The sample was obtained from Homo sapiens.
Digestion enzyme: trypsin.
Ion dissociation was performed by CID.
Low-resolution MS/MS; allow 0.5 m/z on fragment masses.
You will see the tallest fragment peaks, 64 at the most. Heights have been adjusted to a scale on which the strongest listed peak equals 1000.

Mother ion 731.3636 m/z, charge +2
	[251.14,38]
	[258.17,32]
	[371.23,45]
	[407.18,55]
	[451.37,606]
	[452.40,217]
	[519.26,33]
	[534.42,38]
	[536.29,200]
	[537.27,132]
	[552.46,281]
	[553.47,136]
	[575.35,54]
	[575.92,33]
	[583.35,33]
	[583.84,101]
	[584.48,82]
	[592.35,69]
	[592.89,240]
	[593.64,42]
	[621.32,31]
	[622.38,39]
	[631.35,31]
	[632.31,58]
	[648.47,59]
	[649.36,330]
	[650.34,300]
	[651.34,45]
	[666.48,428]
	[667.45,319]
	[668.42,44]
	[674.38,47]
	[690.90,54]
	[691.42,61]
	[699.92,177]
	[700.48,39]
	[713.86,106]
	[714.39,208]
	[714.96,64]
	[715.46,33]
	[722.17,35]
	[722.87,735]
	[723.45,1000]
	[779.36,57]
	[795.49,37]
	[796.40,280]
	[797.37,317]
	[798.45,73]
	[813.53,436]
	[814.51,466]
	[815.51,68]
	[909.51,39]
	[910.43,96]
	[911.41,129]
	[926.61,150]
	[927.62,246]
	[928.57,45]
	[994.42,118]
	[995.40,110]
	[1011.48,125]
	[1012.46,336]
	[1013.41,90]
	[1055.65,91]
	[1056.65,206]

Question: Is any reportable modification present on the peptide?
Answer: Yes. Mods: oxidation on M6 and a TMTpro tag on K9.

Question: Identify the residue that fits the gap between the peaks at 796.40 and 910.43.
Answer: For a gap of 114.03, the match is asparagine (N), with residue mass 114.04.

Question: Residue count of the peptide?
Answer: The peptide is 9 residues long.

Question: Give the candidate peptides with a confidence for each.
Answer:
#1 DYQELM[+15.9949]NTK[+304.2071] 0.99

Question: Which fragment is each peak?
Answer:
ion	m/z
a2	251.14
b3	407.18
y1	451.37
y1 isotope	452.40
b4-NH3	519.26
y2-H2O	534.42
b4	536.29
y2	552.46
y2 isotope	553.47
y7++	592.35
a5	621.32
b5-H2O	631.35
b5-NH3	632.31
y3-H2O	648.47
b5	649.36
y3	666.48
b6-NH3	779.36
y4-H2O	795.49
b6	796.40
y4	813.53
y5-NH3	909.51
b7	910.43
y5	926.61
b8-NH3	994.42
b8	1011.48
y6	1055.65

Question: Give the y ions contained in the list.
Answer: y1, y2, y3, y4, y5, y6 and y7.